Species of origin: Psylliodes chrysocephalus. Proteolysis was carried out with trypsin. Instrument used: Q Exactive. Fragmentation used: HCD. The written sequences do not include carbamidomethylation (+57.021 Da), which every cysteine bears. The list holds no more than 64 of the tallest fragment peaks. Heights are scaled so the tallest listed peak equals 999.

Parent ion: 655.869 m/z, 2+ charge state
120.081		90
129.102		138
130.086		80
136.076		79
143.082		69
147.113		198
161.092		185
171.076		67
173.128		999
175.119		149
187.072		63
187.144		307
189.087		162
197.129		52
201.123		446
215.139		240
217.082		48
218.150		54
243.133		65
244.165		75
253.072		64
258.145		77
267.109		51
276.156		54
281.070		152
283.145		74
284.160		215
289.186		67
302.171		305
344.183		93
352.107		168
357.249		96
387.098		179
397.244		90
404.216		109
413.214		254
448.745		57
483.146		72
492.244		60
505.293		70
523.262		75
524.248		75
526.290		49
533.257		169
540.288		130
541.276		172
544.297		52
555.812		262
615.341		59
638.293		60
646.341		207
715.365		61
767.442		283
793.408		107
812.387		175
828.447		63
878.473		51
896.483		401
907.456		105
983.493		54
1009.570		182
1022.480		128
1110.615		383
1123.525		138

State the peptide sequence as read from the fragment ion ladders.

The neutral mass calculated from the precursor m/z 655.869 and charge 2+ is 1309.723 Da.

y series (read from the C-terminus; start 19.018, water plus a proton):
y1 147.113: +128.095 = K
y2 276.156: +129.043 = E
y3 413.214: +137.058 = H
y4 541.276: +128.062 = Q
y6 767.442: +226.166 = a gap consistent with L/I + L/I
y7 896.483: +129.041 = E
y8 1009.570: +113.087 = L/I
y9 1110.615: +101.045 = T
How far from the last y ion to MH+? 200.12 = possibly L/I + S, or T + V (order not shown)

b ions, from the N-terminus, starting at a proton (1.007):
b2 201.123: +200.116 = possibly L/I + S, or T + V (order not shown)
b3 302.171: +101.048 = T
b5 544.297: +242.126 = possibly E + L/I, or K + N (order not shown)

Sequence with mass gaps: (200.116 Da)TLE(226.166 Da)QHEK. L stands for leucine or isoleucine, which have the same mass.

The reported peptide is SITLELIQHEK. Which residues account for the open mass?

200.116 = SI (calculated 200.116)
226.166 = LI (calculated 226.168)
The peptide's calculated mass is 1309.724 Da.

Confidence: 99%
Identified fragments: 129.102 = y1-H2O | 130.086 = y1-NH3 | 147.113 = y1 | 173.128 = a2 | 187.144 = int. IT-CO | 197.129 = int. IT-H2O | 201.123 = b2 | 215.139 = int. IT | 243.133 = int. LE | 258.145 = y2-H2O | 267.109 = int. HE | 276.156 = y2 | 284.160 = b3-H2O | 302.171 = b3 | 344.183 = int. TLE | 397.244 = b4-H2O | 413.214 = y3 | 448.745 = y7²⁺ | 505.293 = y8²⁺ | 523.262 = y4-H2O | 524.248 = y4-NH3 | 526.290 = b5-H2O | 541.276 = y4 | 544.297 = b5 | 555.812 = y9²⁺ | 767.442 = y6 | 878.473 = y7-H2O | 896.483 = y7 | 1009.570 = y8 | 1110.615 = y9